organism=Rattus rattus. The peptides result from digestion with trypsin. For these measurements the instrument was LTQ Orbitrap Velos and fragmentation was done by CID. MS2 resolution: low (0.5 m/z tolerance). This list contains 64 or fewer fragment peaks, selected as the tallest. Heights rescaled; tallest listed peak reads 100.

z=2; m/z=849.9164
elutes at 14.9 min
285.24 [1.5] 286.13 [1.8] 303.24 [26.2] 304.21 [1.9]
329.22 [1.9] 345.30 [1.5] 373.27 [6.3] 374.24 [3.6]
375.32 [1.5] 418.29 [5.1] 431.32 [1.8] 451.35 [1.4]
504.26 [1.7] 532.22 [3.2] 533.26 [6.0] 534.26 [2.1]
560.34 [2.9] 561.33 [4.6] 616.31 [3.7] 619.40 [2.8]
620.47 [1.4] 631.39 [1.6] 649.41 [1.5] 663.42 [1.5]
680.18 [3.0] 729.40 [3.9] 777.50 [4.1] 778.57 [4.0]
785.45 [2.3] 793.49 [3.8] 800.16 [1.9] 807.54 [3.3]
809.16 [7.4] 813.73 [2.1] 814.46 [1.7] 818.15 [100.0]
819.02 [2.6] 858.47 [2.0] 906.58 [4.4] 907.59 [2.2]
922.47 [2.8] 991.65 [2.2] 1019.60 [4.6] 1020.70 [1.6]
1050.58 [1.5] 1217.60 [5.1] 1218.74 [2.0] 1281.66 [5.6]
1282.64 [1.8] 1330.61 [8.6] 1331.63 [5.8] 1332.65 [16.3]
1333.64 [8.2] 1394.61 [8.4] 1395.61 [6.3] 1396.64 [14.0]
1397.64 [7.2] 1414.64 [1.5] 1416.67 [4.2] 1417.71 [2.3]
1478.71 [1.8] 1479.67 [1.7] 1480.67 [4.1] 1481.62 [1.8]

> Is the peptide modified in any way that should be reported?
Yes. What should be reported: acetylation on the N-terminus, an iTRAQ 8-plex tag on K3 and oxidation on M7.

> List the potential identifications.
(+42.01)-SSK(+304.21)QEIM(+15.99)DDQR
Reliability: very strong, 99%

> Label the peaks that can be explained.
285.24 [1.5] [unassigned] 286.13 [1.8] [unassigned] 303.24 [26.2] [y2] 304.21 [1.9] [unassigned]
329.22 [1.9] [unassigned] 345.30 [1.5] [unassigned] 373.27 [6.3] [unassigned] 374.24 [3.6] [unassigned]
375.32 [1.5] [unassigned] 418.29 [5.1] [y3] 431.32 [1.8] [unassigned] 451.35 [1.4] [unassigned]
504.26 [1.7] [unassigned] 532.22 [3.2] [unassigned] 533.26 [6.0] [y4] 534.26 [2.1] [y4 iso1]
560.34 [2.9] [unassigned] 561.33 [4.6] [unassigned] 616.31 [3.7] [unassigned] 619.40 [2.8] [unassigned]
620.47 [1.4] [unassigned] 631.39 [1.6] [b3-H2O] 649.41 [1.5] [b3] 663.42 [1.5] [unassigned]
680.18 [3.0] [y5] 729.40 [3.9] [unassigned] 777.50 [4.1] [b4] 778.57 [4.0] [unassigned]
785.45 [2.3] [y10++] 793.49 [3.8] [y6] 800.16 [1.9] [unassigned] 807.54 [3.3] [unassigned]
809.16 [7.4] [unassigned] 813.73 [2.1] [unassigned] 814.46 [1.7] [unassigned] 818.15 [100.0] [unassigned]
819.02 [2.6] [unassigned] 858.47 [2.0] [unassigned] 906.58 [4.4] [b5] 907.59 [2.2] [b5 iso1]
922.47 [2.8] [y7] 991.65 [2.2] [a6] 1019.60 [4.6] [b6] 1020.70 [1.6] [b6 iso1]
1050.58 [1.5] [unassigned] 1217.60 [5.1] [unassigned] 1218.74 [2.0] [unassigned] 1281.66 [5.6] [b8]
1282.64 [1.8] [b8 iso1] 1330.61 [8.6] [unassigned] 1331.63 [5.8] [unassigned] 1332.65 [16.3] [unassigned]
1333.64 [8.2] [unassigned] 1394.61 [8.4] [unassigned] 1395.61 [6.3] [unassigned] 1396.64 [14.0] [b9]
1397.64 [7.2] [b9 iso1] 1414.64 [1.5] [unassigned] 1416.67 [4.2] [unassigned] 1417.71 [2.3] [unassigned]
1478.71 [1.8] [unassigned] 1479.67 [1.7] [unassigned] 1480.67 [4.1] [unassigned] 1481.62 [1.8] [unassigned]

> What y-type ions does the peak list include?
y2, y3, y4, y5, y6, y7 and y10.

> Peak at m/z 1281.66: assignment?
Ion: b8. m/z: 1281.66. Corresponds to the first 8 residues (SSKQEIMD), charge 1+.